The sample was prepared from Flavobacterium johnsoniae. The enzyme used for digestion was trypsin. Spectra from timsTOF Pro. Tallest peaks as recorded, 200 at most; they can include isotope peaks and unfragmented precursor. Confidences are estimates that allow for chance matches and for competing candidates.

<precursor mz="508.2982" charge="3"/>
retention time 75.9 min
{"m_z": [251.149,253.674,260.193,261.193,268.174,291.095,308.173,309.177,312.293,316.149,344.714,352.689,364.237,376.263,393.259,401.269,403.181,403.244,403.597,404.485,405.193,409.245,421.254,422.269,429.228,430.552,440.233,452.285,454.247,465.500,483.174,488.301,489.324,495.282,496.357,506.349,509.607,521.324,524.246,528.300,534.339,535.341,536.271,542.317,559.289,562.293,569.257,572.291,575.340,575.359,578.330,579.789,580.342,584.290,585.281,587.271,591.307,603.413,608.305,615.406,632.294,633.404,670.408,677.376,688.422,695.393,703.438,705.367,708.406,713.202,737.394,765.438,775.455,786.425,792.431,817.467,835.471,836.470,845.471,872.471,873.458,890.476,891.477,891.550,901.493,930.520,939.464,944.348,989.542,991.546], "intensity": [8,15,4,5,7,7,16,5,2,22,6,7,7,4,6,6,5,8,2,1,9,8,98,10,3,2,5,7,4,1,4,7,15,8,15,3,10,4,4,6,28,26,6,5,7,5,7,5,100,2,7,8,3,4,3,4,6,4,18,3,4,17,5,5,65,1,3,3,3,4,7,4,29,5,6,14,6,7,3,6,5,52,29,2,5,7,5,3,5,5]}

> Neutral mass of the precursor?
Neutral mass = 3 × (m/z − 1.00728) = 1521.873 Da.

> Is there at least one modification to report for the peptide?
Yes. Mods: deamidation on N7.

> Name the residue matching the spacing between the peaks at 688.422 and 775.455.
Peak-to-peak difference 87.033; matches serine (S), residue mass 87.032.

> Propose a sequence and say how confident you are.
{"AVHLIVN[Deamidated]SLSDLLK": "very high"}

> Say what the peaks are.
251.149 internal HL | 260.193 y2+ | 308.173 b3+ | 309.177 b3+ M+1 | 316.149 internal N[Deamidated]SL | 344.714 y6++ | 393.259 a4+ | 403.181 internal N[Deamidated]SLS | 403.244 b4-H2O+ | 421.254 b4+ | 488.301 y4+ | 495.282 y9++ | 534.339 b5+ | 575.340 y5+ | 615.406 b6-H2O+ | 633.404 b6+ | 670.408 y6-H2O+ | 688.422 y6+ | 775.455 y7+ | 817.467 b8-H2O+ | 835.471 b8+ | 872.471 y8-H2O+ | 873.458 y8-NH3+ | 890.476 y8+ | 891.477 y8+ M+1 | 930.520 b9-H2O+ | 989.542 y9+

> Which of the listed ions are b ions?
b3, b4, b5, b6 and b8.

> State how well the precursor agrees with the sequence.
Calculation gives m/z 508.2995, hence an error of -2.5 ppm.